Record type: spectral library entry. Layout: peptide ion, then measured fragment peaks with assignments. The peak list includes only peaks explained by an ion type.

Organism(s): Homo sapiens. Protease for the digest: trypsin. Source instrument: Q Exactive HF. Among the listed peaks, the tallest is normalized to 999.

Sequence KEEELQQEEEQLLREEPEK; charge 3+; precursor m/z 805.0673
214.15 139 int. LQ-CO
227.10 191 int. EP
240.13 403 b2-H2O
241.08 86 int. EE-H2O
242.15 143 int. LQ
258.15 220 b2
259.09 138 int. EE
276.15 103 y2
355.20 86 y3-H2O
371.19 116 int. ELQ
373.21 947 y3
387.19 110 b3
388.14 100 int. EEE
484.24 75 y4-H2O
502.25 125 y4
516.23 123 b4
571.32 119 y9^2
629.32 208 b5
635.84 120 y10^2
676.34 91 y16^3
700.36 122 y11^2
757.37 174 b6
764.88 116 y12^2
787.40 155 y6
799.07 158 p-H2O^3
799.39 774 p-NH3^3
820.40 114 y13-NH3^2
828.91 238 y13^2
883.92 82 y14-H2O^2
884.43 258 y14-NH3^2
891.94 73 b14^2
892.94 227 y14^2
900.48 185 y7
949.48 329 y15^2
1004.99 119 y16-H2O^2
1012.48 134 b16-NH3^2
1013.57 145 y8
1014.00 365 y16^2
1020.99 478 b16^2
1069.52 154 b17^2
1078.52 572 y17^2
1125.54 124 b18-NH3^2
1134.04 455 b18^2
1141.64 99 y9
1143.04 582 y18^2
1143.54 999 y18^2+i
1270.66 95 y10
1272.55 83 b10
1399.70 96 y11
1528.76 97 y12
1784.84 104 y14
Assignment confidence: 0.90

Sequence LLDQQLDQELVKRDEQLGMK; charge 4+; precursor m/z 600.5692
199.18 999 a2
201.12 75 int. LD-CO
214.16 38 int. QL-CO
216.10 33 int. DQ-CO
227.18 284 b2
229.12 92 int. LD
242.15 40 int. QL
244.09 375 int. DQ
257.12 47 int. QQ
278.15 34 y2
335.17 92 y3
342.20 93 b3
357.18 94 int. LDQ
372.15 193 int. DQQ
448.26 40 y4
470.26 40 b4
485.24 90 int. LDQQ
525.29 47 y13^3
552.79 71 y9^2
563.63 67 y14^3
598.32 101 b5
602.33 114 y10^2
658.87 199 y11^2
705.37 46 y6
723.39 188 y12^2
725.04 123 y18^3
762.73 49 y19^3
778.41 37 y13-H2O^2
778.91 139 y13-NH3^2
787.42 294 y13^2
835.93 50 y14-H2O^2
836.42 93 y14-NH3^2
844.94 605 y14^2
892.47 54 y15-H2O^2
892.97 86 y15-NH3^2
901.48 543 y15^2
956.50 105 y16-H2O^2
957.00 247 y16-NH3^2
965.51 340 y16^2
1021.03 56 y17-NH3^2
1029.54 39 y17^2
1087.05 43 y18^2
Assignment confidence: 0.99

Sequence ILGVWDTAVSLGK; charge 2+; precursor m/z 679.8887
129.10 451 y1-H2O
130.09 57 y1-NH3
143.12 29 int. LG-CO
147.11 103 y1
157.10 35 int. GV
159.09 197 imm(W)
171.11 67 int. LG
173.13 36 int. SL-CO
183.11 36 int. SL-H2O
186.12 30 y2-H2O
187.11 23 y2-NH3
199.18 999 a2
201.12 46 int. SL
204.13 155 y2
227.18 615 b2
270.18 85 int. LGV
284.20 696 b3
302.11 60 int. WD
317.22 58 y3
355.27 245 a4
383.27 48 b4
387.19 37 int. DTAV
403.16 30 int. WDT
404.25 326 y4
456.26 34 int. LGVW
480.25 48 y9-NH3^2
503.32 118 y5
574.35 95 y6
675.41 194 y7
790.43 271 y8
958.51 38 y9-H2O
976.51 648 y9
1075.58 49 y10
1114.58 24 y11-H2O
1132.60 499 y11
1245.69 63 y12
Assignment confidence: 0.99